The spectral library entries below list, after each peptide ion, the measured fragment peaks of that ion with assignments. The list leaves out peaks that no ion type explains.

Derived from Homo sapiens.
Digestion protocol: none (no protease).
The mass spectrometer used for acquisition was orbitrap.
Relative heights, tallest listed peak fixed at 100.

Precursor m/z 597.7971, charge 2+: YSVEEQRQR
{136.08, 3} <Imm-Y> / {175.12, 2} <y(1)+> / {223.11, 1} <a(2)+> / {251.10, 1} <b(2)+> / {587.34, 2} <y(4)+>
{699.36, 2} <y(5)-NH3+> / {716.38, 2} <y(5)+> / {828.40, 3} <y(6)-NH3+> / {927.46, 2} <y(7)-NH3+> / {944.49, 1} <y(7)+>
{1014.50, 2} <y(8)-NH3+> / {1031.53, 2} <y(8)+> / {1194.59, 100} <precursor+>
Reliability: firm, 99%

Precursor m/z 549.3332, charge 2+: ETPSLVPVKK
{84.05, 4} <Imm-E-H2O> / {84.08, 7} <Imm-K-NH3> / {86.10, 22} <Imm-L/I> / {102.06, 6} <a(1)+> / {129.10, 16} <y(1)-H2O+>
{130.09, 3} <y(1)-NH3+> / {147.11, 6} <y(1)+> / {203.10, 10} <a(2)+> / {213.09, 8} <b(2)-H2O+> / {231.10, 6} <b(2)+>
{275.21, 3} <y(2)+> / {280.17, 2} <int. PSL-H2O> / {298.18, 4} <int. PSL> / {300.16, 3} <a(3)+> / {325.22, 9} <int. PVK>
{397.25, 6} <int. PSLV> / {471.33, 32} <y(4)+> / {540.33, 2} <precursor-H2O++> / {570.40, 8} <y(5)+> / {683.48, 9} <y(6)+>
{770.51, 20} <y(7)+> / {849.55, 2} <y(8)-H2O+> / {867.57, 100} <y(8)+>
Reliability: firm, 99%

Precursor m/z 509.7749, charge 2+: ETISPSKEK
{74.06, 2} <Imm-T> / {84.04, 5} <Imm-E-H2O> / {84.08, 5} <Imm-K-NH3> / {86.10, 55} <Imm-L/I> / {102.06, 7} <a(1)+>
{129.10, 11} <y(1)-H2O+> / {130.09, 5} <y(1)-NH3+> / {147.11, 7} <y(1)+> / {157.10, 1} <int. SP-CO> / {173.13, 7} <int. IS-CO>
{183.11, 12} <int. IS-H2O> / {185.09, 17} <int. SP> / {187.14, 5} <int. TI-CO> / {201.12, 24} <int. IS> / {203.10, 12} <a(2)+>
{213.09, 23} <b(2)-H2O+> / {215.14, 2} <int. TI> / {231.10, 16} <b(2)+> / {258.14, 2} <y(2)-H2O+> / {276.15, 4} <y(2)+>
{280.17, 5} <int. ISP-H2O> / {298.18, 5} <int. ISP> / {302.17, 1} <int. TIS> / {313.19, 10} <int. PSK> / {326.17, 12} <b(3)-H2O+>
{385.21, 3} <int. ISPS> / {400.22, 4} <int. SPSK> / {404.25, 4} <y(3)+> / {413.21, 12} <b(4)-H2O+> / {442.23, 9} <int. PSKE>
{445.25, 3} <y(8)++> / {473.27, 2} <y(4)-H2O+> / {491.28, 8} <y(4)+> / {570.32, 6} <y(5)-H2O+> / {588.34, 100} <y(5)+>
{657.36, 6} <y(6)-H2O+> / {675.37, 99} <y(6)+> / {788.45, 34} <y(7)+> / {854.42, 3} <b(8)-H2O+> / {872.44, 1} <b(8)+>
{889.50, 3} <y(8)+> / {1018.54, 24} <precursor+>
Reliability: firm, 99%

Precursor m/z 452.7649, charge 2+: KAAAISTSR
{84.08, 77} <Imm-K-NH3> / {86.10, 2} <Imm-L/I> / {101.11, 9} <a(1)+> / {112.09, 1} <Imm-R-NH3> / {115.09, 1} <int. AA-CO>
{143.08, 2} <int. AA> / {158.09, 2} <y(1)-NH3+> / {173.13, 10} <int. IS-CO> / {175.12, 9} <y(1)+> / {182.13, 5} <b(2)-H2O+>
{183.11, 9} <b(2)-NH3+> / {200.14, 7} <b(2)+> / {201.12, 8} <int. IS> / {214.12, 6} <int. AAA> / {245.13, 1} <y(2)-NH3+>
{253.17, 3} <b(3)-H2O+> / {254.15, 5} <b(3)-NH3+> / {271.18, 5} <b(3)+> / {314.22, 1} <a(4)+> / {325.19, 3} <b(4)-NH3+>
{342.22, 4} <b(4)+> / {363.20, 2} <y(3)+> / {427.31, 2} <a(5)+> / {433.20, 3} <y(4)-NH3+> / {450.23, 21} <y(4)+>
{455.30, 3} <b(5)+> / {563.31, 27} <y(5)+> / {634.35, 29} <y(6)+> / {705.39, 88} <y(7)+> / {776.43, 90} <y(8)+>
{904.52, 100} <precursor+>
Reliability: firm, 99%

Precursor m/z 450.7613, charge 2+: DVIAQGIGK
{72.08, 12} <Imm-V> / {84.05, 2} <Imm-Q-NH3> / {84.08, 5} <Imm-K-NH3> / {86.10, 50} <Imm-L/I> / {88.04, 3} <a(1)+>
{129.10, 7} <y(1)-H2O+> / {143.12, 2} <int. GI-CO> / {147.11, 3} <y(1)+> / {157.13, 6} <int. IA-CO> / {171.11, 2} <int. GI>
{185.13, 4} <int. IA> / {186.12, 3} <y(2)-H2O+> / {187.11, 100} <a(2)+> / {204.13, 12} <y(2)+> / {215.10, 32} <b(2)+>
{257.12, 6} <int. AQG> / {299.17, 2} <int. QGI> / {313.19, 2} <int. IAQ> / {317.22, 4} <y(3)+> / {328.19, 3} <b(3)+>
{370.21, 9} <int. IAQG> / {374.24, 16} <y(4)+> / {485.27, 11} <y(5)-NH3+> / {502.30, 13} <y(5)+> / {573.34, 49} <y(6)+>
{686.42, 53} <y(7)+>
Reliability: firm, 99%